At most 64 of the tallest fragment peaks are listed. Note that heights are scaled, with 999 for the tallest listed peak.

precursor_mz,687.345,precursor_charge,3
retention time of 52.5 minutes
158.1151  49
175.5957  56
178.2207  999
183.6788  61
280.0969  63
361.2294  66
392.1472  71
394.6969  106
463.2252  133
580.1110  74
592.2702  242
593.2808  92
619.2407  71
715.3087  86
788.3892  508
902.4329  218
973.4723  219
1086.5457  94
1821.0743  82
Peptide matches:
1. QM[Oxidation]SGAQIK[GG]IANPVEGSSGR: 90%
Mods: oxidation on M2 and a diglycine remnant of ubiquitin on K8
Elemental formula: C83H142N28O31S
Calculated mass: 2059.0117 Da
Bond coverage: 7 of 18
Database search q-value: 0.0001
Protein's organism: Homo sapiens
Observed mass: 2059.013 Da
Annotation:
| m/z | ion |
|---|---|
| 463.2252 | y5+ |
| 592.2702 | y6+ |
| 788.3892 | y8+ |
| 394.6969 | y8++ |
| 902.4329 | y9+ |
| 973.4723 | y10+ |
| 1086.5457 | y11+ |
| 619.2407 | b6+ |
| 715.3087 | b7-NH3+ |

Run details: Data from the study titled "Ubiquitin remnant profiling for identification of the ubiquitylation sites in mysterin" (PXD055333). Source organism: Homo sapiens. Sample details: strain: HEK293T; material: cells; genotype: mysterin RING finger and RZ finger mutant (H4014N/H4509A) overexpression; extract: K-ε-GG ubiquitin remnant peptide enrichment. The digest was prepared with trypsin. Mass spectrometer: Orbitrap Fusion Lumos. Fragmentation method: HCD.